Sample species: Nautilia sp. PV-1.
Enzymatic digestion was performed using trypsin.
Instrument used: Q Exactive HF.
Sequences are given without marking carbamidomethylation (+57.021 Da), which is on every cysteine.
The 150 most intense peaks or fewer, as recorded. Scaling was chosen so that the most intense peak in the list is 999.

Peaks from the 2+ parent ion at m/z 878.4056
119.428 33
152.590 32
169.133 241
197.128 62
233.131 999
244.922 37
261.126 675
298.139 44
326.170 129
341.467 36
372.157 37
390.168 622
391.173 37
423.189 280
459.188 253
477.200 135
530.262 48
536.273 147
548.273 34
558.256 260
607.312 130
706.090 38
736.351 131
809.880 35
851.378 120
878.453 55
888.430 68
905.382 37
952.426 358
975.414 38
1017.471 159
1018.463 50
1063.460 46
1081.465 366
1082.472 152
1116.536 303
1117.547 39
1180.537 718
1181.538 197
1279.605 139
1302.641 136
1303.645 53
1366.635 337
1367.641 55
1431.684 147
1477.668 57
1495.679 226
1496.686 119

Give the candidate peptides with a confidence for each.
M[+15.9949]IESVVETDEALM[+15.9949]EK (high)

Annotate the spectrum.
423.189 [y3] | 536.273 [y4] | 607.312 [y5] | 736.351 [y6] | 851.378 [y7] | 952.426 [y8] | 1081.465 [y9] | 1180.537 [y10] | 1279.605 [y11] | 1366.635 [y12] | 1495.679 [y13] | 261.126 [b2] | 390.168 [b3] | 477.200 [b4] | 888.430 [y8-CH4SO] | 1017.471 [y9-CH4SO] | 1063.460 [y9-H2O] | 1116.536 [y10-CH4SO] | 1302.641 [y12-CH4SO] | 1431.684 [y13-CH4SO] | 1477.668 [y13-H2O] | 197.128 [b2-CH4SO] | 326.170 [b3-CH4SO] | 372.157 [b3-H2O] | 459.188 [b4-H2O] | 558.256 [b5-H2O] | 233.131 [a2] | 391.173 [b3 isotope] | 1082.472 [y9 isotope] | 1117.547 [y10-CH4SO isotope] | 1181.538 [y10 isotope] | 1303.645 [y12-CH4SO isotope] | 1367.641 [y12 isotope] | 1496.686 [y13 isotope]

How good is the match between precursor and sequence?
Theoretical m/z 878.4050; mass error +0.7 ppm.

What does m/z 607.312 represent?
The signal at m/z 607.312 corresponds to y5, namely the last 5 residues (ALMEK), charge 1+.

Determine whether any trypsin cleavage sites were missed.
No, none.